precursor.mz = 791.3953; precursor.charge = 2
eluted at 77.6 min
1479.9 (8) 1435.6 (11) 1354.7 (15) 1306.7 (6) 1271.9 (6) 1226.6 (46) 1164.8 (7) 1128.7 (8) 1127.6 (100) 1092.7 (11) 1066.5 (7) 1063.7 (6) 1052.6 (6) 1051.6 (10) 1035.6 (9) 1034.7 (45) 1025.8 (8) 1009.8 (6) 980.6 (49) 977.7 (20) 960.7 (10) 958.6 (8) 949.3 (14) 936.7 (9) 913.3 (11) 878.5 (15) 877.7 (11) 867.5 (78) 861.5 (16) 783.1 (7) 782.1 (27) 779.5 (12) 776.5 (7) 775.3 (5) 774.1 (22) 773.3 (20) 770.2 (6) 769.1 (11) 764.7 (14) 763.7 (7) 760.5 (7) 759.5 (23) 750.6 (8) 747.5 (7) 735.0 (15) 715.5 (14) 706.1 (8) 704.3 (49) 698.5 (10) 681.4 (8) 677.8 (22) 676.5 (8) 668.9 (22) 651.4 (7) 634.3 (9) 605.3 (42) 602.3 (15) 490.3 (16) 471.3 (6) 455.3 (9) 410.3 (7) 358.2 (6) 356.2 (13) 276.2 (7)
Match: LNQVM[Oxidation]LYVDDVEK
Posterior probability: 0.99
Formula: C69H112N16O24S | Calculated monoisotopic mass: 1580.7756 Da | Error: +0.3 ppm | Share of listed intensity explained: 59% | Backbone bonds with an ion: 11 of 12 | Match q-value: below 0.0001 | From protein: Glyoxalase family protein (NWMN_1416, A0A0H3K8N6) | Organism: Staphylococcus aureus | Observed mass: 1580.776 Da | Residues whose order the peaks leave open: D10-V11
Peak assignments: y2 276.2 | y4 490.3 | y5 605.3 | y6 704.3 | y7 867.5 | y8 980.6 | y9 1127.6 | y10 1226.6 | y11 1354.7 | y11++ 677.8 | y12++ 735.0 | b3 356.2 | b4 455.3 | b5 602.3 | b6 715.5 | b7 878.5 | b8 977.7 | b9 1092.7 | b11 1306.7 | b12 1435.6 | y3-NH3 358.2 | y11-H2O++ 668.9 | b7-NH3 861.5 | y9 iso1 1128.7

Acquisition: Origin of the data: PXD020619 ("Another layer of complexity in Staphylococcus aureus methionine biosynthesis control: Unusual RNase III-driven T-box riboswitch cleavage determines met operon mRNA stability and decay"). Species: Staphylococcus aureus subsp. aureus str. Newman. Conditions of this sample: strain: Newman; material: cells; medium: chemically defined medium without methionine; treatment: methionine addition after methionine deprivation; dose: 10 mM methionine; time: 60 min after methionine addition; method: Orbitrap Elite, label-free. Digested with trypsin. Method used for fragmentation: CID. Fragments were measured at unit resolution, so match them within 0.5 m/z.